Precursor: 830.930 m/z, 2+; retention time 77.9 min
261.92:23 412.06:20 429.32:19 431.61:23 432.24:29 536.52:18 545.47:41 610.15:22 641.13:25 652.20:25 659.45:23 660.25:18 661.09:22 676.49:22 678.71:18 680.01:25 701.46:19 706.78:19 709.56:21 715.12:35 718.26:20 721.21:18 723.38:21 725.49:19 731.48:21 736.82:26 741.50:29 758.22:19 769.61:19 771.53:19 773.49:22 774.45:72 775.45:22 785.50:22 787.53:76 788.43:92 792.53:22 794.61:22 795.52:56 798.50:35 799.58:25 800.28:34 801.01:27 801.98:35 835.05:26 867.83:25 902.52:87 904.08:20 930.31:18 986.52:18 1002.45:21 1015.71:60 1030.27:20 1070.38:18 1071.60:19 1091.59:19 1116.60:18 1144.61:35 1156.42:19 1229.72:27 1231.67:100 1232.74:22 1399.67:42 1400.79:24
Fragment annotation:
432.24  y4
545.47  y5
659.45  y6
709.56  y13^2
741.50  b8-18
774.45  y7
775.45  y7 13C
902.52  y8
1002.45  b10
1015.71  y9
1116.60  b11
1144.61  y10
1229.72  b12
1231.67  y11
1232.74  y11 13C
1399.67  b14
1400.79  b14 13C
Rank 1: TAASVSELQDNLGISR
Assignment confidence: 0.99
Modifications: none | Calculated mass: 1659.8428 Da | Cleavages seen: 10 of 15 | Order not fixed by the main ion series: T1-A3, S4-V5, G13-I14, S15-R16

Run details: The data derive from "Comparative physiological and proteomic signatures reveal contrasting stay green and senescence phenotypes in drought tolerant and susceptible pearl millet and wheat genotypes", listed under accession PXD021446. The study covers Triticum aestivum and [Pennisetum] glaucum subsp. monodii. Conditions of this sample: extract: total protein, SDS-PAGE pre-fractionated, in-gel tryptic digest. Protease used: trypsin. For these measurements the instrument was LTQ Orbitrap Elite and fragmentation was done by CID. Fragment masses are of low resolution, good to about 0.5 m/z.